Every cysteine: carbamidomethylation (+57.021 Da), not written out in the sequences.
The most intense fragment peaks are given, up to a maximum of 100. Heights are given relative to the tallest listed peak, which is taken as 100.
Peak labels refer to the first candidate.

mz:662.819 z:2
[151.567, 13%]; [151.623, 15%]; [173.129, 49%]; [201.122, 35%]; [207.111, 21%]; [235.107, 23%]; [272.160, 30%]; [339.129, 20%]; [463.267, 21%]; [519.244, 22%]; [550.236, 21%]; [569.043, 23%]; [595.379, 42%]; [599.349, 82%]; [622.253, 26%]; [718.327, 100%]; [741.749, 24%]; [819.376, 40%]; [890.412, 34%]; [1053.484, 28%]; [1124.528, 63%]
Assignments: y5 = 550.236, y7 +PA = 718.327, y8 +T = 819.376, y9 +A = 890.412, y10 +Y = 1053.484, b2 +SI = 201.122, b3 +A = 272.160, a2 = 173.129, int(AY-CO) = 207.111, int(AY) = 235.107
Hits:
1. SIAYATPAGCGTR, 0.99
Mods: only the fixed ones; Calculated monoisotopic mass: 1323.6241 Da; Intensity explained: 52%; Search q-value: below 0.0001; Taxon: Bdellovibrio bacteriovorus; Neutral mass: 1323.623 Da; Order not fixed by the main ion series: S1-I2, P7-A8, G9-R13

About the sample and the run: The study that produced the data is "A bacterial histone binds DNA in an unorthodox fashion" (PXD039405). Conditions of this sample: organism: Bdellovibrio bacteriovorus; material: cells; extract: whole cell extract; method: Q Exactive, HCD, 120 min gradient. Digestion of the proteins employed trypsin. Fragmentation method: HCD.